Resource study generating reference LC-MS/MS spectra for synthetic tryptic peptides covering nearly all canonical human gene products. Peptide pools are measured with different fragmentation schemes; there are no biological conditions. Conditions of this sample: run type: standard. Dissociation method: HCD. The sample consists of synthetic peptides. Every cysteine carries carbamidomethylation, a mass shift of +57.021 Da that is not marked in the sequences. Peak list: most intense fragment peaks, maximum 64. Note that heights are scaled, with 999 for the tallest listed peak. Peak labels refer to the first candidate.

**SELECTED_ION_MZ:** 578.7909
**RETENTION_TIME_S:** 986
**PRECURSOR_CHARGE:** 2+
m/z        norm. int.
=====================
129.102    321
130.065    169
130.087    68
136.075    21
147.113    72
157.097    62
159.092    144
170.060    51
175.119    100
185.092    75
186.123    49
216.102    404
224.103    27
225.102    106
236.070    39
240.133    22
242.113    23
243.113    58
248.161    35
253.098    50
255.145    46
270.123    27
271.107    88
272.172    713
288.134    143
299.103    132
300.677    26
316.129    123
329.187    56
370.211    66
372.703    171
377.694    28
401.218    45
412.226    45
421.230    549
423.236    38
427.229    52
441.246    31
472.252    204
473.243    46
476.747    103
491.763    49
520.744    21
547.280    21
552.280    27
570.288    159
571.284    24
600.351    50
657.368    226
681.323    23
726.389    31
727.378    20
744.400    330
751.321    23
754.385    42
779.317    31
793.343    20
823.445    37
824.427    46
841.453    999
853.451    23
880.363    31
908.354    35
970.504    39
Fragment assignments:
| m/z | ion |
|---|---|
| 157.10 | PS-CO internal |
| 159.09 | imm. W |
| 175.12 | y1 |
| 185.09 | PS internal |
| 186.12 | GK internal |
| 224.10 | PSG-H2O internal |
| 242.11 | PSG internal |
| 255.15 | y2-NH3 |
| 272.17 | y2 |
| 288.13 | a2 |
| 300.68 | y5(2+) |
| 316.13 | b2 |
| 329.19 | y6(2+) |
| 370.21 | PSGK internal |
| 372.70 | y7(2+) |
| 401.22 | y3 |
| 412.23 | y8-H2O(2+) |
| 421.23 | y8(2+) |
| 441.25 | PSGKA internal |
| 472.25 | y4 |
| 476.75 | y9-H2O(2+) |
| 570.29 | PSGKAE internal |
| 600.35 | y5 |
| 657.37 | y6 |
| 726.39 | y7-H2O |
| 727.38 | y7-NH3 |
| 744.40 | y7 |
| 823.45 | y8-H2O |
| 824.43 | y8-NH3 |
| 841.45 | y8 |
| 970.50 | y9 |
Rank 1: WEPSGKAEPR
Estimated confidence: confident, 99%
Runners-up: none found
PTMs: none
Precursor error: -0.0 ppm
Order not shown by the fragments: none